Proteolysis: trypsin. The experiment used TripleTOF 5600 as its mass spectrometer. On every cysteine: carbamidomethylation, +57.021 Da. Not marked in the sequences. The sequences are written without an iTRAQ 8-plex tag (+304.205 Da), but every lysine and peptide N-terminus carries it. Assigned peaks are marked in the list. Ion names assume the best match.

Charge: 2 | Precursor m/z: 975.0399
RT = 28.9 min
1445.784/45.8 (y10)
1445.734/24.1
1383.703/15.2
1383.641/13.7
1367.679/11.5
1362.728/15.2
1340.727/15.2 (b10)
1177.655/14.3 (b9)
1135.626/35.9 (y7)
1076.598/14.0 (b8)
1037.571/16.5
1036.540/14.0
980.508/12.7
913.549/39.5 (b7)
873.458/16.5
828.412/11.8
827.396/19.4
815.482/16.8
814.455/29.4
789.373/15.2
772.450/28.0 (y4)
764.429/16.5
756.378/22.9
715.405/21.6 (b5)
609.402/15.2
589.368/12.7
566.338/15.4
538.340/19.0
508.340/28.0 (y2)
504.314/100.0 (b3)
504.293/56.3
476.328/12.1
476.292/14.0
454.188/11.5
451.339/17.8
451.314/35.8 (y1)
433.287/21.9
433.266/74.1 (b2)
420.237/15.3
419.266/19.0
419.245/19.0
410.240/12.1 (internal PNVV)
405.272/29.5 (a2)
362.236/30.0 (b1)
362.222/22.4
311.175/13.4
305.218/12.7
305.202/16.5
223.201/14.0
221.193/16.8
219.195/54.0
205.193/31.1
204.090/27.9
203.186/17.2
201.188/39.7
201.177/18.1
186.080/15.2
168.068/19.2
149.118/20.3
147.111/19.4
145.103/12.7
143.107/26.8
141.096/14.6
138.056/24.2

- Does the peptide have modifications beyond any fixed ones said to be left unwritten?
  None to report.

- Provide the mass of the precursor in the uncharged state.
  1948.065 Da. Working: subtract the proton mass 1.00728 from the m/z, then multiply by 2.

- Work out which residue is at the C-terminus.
  Residue: lysine (K).

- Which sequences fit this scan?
  GAAPNVVYTYTGK
Conf.: very high, 99%

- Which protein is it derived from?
  Cleavage and polyadenylation specificity factor subunit 6 (CPSF6, A0ABI7WX50), residues 67 to 79.

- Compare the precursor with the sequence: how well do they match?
  That is an error of -11.6 ppm, since the calculated m/z is 975.0512.

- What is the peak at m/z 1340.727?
  The ion b10 accounts for m/z 1340.727: the first 10 residues (GAAPNVVYTY), charge 1+.

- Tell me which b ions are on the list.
  b1, b2, b3, b5, b7, b8, b9 and b10.